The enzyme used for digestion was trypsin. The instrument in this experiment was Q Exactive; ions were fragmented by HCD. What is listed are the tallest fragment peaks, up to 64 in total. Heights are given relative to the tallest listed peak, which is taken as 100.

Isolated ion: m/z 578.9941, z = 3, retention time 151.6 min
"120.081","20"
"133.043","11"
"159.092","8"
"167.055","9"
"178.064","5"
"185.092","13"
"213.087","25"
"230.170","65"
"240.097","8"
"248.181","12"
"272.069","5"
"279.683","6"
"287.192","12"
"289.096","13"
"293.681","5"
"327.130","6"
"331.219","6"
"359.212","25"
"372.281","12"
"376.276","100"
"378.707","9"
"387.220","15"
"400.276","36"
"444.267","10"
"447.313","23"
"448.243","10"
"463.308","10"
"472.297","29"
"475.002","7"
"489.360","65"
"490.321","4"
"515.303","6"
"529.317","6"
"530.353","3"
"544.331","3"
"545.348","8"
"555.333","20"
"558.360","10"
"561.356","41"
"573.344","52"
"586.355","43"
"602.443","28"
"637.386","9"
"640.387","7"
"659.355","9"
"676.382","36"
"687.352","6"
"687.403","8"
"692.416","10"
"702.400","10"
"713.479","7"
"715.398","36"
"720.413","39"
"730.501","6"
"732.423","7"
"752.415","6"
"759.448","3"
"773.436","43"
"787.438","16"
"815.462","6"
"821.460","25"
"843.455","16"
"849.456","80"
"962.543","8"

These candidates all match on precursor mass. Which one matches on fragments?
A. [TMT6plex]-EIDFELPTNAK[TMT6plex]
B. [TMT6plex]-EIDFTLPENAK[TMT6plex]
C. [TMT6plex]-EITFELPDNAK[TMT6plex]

(C)
Looking at matched b and y ions, we get 6 for A, 6 for B and 12 for C.

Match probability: 0.95
Also possible: [TMT6plex]-ELTFELPDNAK[TMT6plex] (prob. 0.05)
Explained peaks, assuming the first:
120.081	immonium F
185.092	int. PD-CO
213.087	int. PD
230.170	intact tag
327.130	int. PDN
331.219	a1
359.212	b1
376.276	y1
378.707	y5-NH3++
387.220	y5++
447.313	y2
472.297	b2
544.331	y3-NH3
545.348	a3
555.333	b3-H2O
561.356	y3
573.344	b3
659.355	y4-NH3
676.382	y4
692.416	a4
702.400	b4-H2O
720.413	b4
773.436	y5
821.460	a5
849.456	b5
962.543	b6